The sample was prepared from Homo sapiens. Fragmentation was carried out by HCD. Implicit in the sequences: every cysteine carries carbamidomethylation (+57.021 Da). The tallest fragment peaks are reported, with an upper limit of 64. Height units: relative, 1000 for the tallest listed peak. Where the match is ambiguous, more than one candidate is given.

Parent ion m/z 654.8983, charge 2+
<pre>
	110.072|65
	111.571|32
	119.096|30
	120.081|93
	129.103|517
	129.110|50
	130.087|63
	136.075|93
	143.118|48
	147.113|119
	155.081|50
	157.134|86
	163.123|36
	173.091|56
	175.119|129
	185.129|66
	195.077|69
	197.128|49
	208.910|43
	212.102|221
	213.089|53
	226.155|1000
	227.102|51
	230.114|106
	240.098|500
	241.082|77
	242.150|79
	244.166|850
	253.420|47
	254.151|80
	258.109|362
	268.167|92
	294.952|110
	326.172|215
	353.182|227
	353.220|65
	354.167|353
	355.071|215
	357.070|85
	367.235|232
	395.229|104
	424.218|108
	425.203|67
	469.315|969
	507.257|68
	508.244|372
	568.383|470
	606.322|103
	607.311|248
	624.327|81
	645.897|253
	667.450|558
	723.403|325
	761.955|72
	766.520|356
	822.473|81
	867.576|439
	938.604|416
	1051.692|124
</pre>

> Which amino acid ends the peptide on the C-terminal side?
Lysine, symbol K.

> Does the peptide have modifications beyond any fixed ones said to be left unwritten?
Negative.

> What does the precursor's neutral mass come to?
Neutral mass: 1307.782 Da; formula: (m/z − 1.00728) × 2.

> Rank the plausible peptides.
QEIATVVVPKPK (confidence 0.99)

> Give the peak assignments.
147.113 = y1, 244.166 = y2, 469.315 = y4, 568.383 = y5, 667.450 = y6, 766.520 = y7, 867.576 = y8, 938.604 = y9, 1051.692 = y10, 258.109 = b2, 129.103 = y1-H2O, 130.087 = y1-NH3, 226.155 = y2-H2O, 240.098 = b2-H2O, 241.082 = b2-NH3, 353.182 = b3-H2O, 354.167 = b3-NH3, 424.218 = b4-H2O, 425.203 = b4-NH3, 723.403 = b7-H2O, 822.473 = b8-H2O, 230.114 = a2, 645.897 = precursor-H2O^2, 155.081 = int(AT-H2O), 157.134 = int(IA-CO), 173.091 = int(AT), 185.129 = int(IA), 197.128 = int(VP)

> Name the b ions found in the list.
b2.

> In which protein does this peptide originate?
Protein LLP homolog (LLPH, Q9BRT6), residues 45 to 56.

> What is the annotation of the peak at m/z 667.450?
mz=667.450; ion=y6; description=the last 6 residues (VVPKPK), charge 1+

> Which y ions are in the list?
y1, y2, y4, y5, y6, y7, y8, y9 and y10.